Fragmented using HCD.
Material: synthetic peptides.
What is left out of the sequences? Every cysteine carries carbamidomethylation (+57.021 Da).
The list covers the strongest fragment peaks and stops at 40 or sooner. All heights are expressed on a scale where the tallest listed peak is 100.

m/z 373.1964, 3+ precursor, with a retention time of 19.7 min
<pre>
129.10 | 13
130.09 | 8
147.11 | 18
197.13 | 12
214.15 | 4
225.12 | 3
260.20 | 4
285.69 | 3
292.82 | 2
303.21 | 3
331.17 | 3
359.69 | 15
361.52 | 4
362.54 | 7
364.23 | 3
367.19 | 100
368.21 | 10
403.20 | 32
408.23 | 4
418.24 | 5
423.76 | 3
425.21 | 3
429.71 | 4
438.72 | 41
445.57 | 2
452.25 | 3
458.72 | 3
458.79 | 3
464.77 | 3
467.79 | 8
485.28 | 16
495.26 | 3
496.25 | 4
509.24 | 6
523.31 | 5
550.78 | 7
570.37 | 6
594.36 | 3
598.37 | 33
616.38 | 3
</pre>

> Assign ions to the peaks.
214.15 = a2, 225.12 = b2-NH3, 292.82 = y8 3+, 303.21 = y2, 331.17 = y5 2+, 359.69 = y6 2+, 367.19 = prec-H2O 3+, 403.20 = y7 2+, 418.24 = y3, 429.71 = y8-H2O 2+, 438.72 = y8 2+, 495.26 = y9 2+, 496.25 = b6-H2O

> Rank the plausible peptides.
QLASGGWDKR
Conf.: very strong